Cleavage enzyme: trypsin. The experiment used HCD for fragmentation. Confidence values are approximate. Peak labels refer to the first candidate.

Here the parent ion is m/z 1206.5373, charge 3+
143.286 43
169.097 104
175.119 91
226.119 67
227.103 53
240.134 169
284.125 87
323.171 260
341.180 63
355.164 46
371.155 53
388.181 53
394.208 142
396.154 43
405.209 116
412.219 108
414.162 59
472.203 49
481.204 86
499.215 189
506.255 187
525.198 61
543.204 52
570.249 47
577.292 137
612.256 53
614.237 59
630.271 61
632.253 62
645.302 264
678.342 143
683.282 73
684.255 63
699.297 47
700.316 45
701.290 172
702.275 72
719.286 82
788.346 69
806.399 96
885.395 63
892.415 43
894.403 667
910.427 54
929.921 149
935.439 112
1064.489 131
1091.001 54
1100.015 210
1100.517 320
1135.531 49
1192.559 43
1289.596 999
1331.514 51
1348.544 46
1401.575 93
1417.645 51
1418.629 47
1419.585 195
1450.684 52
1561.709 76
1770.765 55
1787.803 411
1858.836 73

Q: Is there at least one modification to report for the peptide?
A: None to report.

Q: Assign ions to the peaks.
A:
175.12  y1 +R
405.21  y3 +TE
506.26  y4 +T
577.29  y5 +A
678.34  y6 +T
806.40  y7 +Q
935.44  y8 +E
1064.49  y9 +E
1192.56  y10 +Q
1289.60  y11 +P
645.30  y11 2+
1417.65  y12 +Q
1561.71  y14 +GS
1787.80  y16 +PE
894.40  y16 2+
1858.84  y17 +A
929.92  y17 2+
1100.02  y21 2+
1135.53  y22 2+ +A
632.25  b6
719.29  b7 +S
1348.54  b14
1419.59  b15 +A
388.18  y3-NH3
700.32  y12-H2O 2+
1770.77  y16-NH3
885.40  y16-H2O 2+
1091.00  y21-H2O 2+
414.16  b4-H2O
543.20  b5-H2O
614.24  b6-H2O
1331.51  b14-NH3
1401.58  b15-H2O
169.10  int(AP)
226.12  int(QP)
227.10  int(PE)
240.13  int(AAP)
284.13  int(PEG)
341.18  int(PAAT)
371.16  int(PEGS)
412.22  int(PAATA)
472.20  int(PSTDA)
499.22  int(PEGSQ)
1100.52  y21 2+ M+1

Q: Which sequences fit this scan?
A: ENSTEASPSTDASAAPAATAPEGSQPQEEQTATTER - 99%

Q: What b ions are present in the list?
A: b6, b7, b14 and b15.